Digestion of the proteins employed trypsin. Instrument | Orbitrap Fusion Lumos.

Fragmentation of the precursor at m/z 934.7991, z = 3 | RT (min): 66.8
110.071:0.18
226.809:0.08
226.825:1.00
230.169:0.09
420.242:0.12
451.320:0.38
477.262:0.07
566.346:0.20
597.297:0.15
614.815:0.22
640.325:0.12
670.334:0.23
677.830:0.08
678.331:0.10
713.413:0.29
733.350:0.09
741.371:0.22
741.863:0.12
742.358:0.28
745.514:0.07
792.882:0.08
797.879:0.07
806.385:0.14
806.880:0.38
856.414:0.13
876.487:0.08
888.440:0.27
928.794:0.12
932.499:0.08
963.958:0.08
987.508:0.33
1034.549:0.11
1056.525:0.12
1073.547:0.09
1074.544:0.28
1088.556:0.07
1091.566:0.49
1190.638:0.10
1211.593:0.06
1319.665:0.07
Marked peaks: 451.32 is y1 +K(tmtpro); 566.35 is y2 +D; 713.41 is y3 +F; 1034.55 is y6 +TGY; 1091.57 is y7 +G; 1190.64 is y8 +V; 420.24 is b1 +(tmtpro)-D; 477.26 is b2 +G; 640.33 is b3 +Y; 741.37 is b4 +T; 888.44 is b5 +F; 987.51 is b6 +V; 1074.54 is b7 +S; 678.33 is b9++ +H(ox)Q; 742.36 is b10++ +Q; 806.88 is b11++ +E; 856.41 is b12++ +V; 963.96 is b15++ +GTG; 1073.55 is y7-H2O; 1056.53 is b7-H2O; 733.35 is b10-H2O++; 797.88 is b11-H2O++; 928.79 is prec-H2O+++; 110.07 is immonium H
Peptide call: (tmtpro)-DGYTFVSH(ox)QQEVGTGYFDK(tmtpro)
Assignment confidence: uncertain
Neutral mass: 2801.375 Da